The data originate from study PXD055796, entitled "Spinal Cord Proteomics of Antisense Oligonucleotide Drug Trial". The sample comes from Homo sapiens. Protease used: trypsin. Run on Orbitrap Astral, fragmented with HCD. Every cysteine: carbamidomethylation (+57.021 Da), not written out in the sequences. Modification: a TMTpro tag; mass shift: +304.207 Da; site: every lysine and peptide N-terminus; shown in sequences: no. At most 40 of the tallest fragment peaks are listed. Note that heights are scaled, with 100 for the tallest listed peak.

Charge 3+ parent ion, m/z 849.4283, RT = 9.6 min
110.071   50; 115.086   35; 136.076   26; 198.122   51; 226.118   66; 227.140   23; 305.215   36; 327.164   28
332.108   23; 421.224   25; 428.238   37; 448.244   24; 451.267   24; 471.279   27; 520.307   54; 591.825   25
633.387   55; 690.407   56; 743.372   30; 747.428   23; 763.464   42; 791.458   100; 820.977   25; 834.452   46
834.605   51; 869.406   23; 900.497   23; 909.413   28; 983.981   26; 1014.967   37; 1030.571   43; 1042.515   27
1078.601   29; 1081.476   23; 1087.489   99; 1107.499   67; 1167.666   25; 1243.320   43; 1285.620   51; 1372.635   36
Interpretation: GGTLGTPQTGSENDALYEYLR
Confidence: 90%
Monoisotopic mass: 2545.2621 Da
Share of listed intensity explained: 38%
Backbone bonds with an ion: 9 of 20
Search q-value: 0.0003
Protein: Tetranectin (CLEC3B, P05452)
Protein positions: 102-122
Organism: Homo sapiens
Order taken from the database: G1-T3, P7-G10, E12-N13, D14-L16, Y17-E18, Y19-R21
Labelled peaks:
451.267: y3
743.372: y5
1042.515: y8
1285.620: y10
1372.635: y11
520.307: b3
633.387: b4
690.407: b5
791.458: b6
869.406: y15-H2O++
763.464: a6
327.164: internal TPQ
136.076: immonium Y
305.215: intact tag